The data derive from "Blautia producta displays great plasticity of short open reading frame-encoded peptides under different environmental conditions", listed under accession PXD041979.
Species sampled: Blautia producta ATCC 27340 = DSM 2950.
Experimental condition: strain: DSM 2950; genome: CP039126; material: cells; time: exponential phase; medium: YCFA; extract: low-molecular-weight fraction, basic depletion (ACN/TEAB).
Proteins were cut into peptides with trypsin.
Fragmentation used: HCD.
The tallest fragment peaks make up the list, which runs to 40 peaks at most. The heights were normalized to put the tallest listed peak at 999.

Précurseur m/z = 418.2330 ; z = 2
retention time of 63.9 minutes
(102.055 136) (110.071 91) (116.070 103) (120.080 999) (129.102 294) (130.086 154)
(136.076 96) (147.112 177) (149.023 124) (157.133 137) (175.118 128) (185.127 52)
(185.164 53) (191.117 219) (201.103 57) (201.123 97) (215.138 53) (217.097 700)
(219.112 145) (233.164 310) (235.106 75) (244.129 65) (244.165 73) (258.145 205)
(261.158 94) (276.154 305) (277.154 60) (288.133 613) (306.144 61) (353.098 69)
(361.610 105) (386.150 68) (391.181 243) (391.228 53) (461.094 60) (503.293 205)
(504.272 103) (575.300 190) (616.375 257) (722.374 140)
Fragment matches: {"147.112": "y1 +K", "276.154": "y2 +E", "391.181": "y3 +N[+0.9840]", "575.300": "y5 +AL", "722.374": "y6 +F", "261.158": "b2 +LF", "129.102": "y1-H2O", "130.086": "y1-NH3", "258.145": "y2-H2O", "233.164": "a2", "157.133": "int. AL-CO", "185.127": "int. AL", "191.117": "int. FA-CO", "219.112": "int. FA", "102.055": "Imm-E", "120.080": "Imm-F"}
Possible sequences:
1. LFALN[+0.9840]EK (prob. 99%)
Modified residues: deamidation on N5
Elemental formula: C39H62N8O12
Theoretical neutral mass: 834.4487 Da
Precursor error: +3.3 ppm
Intensity explained: 53%
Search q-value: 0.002
Order not shown by the fragments: A3-L4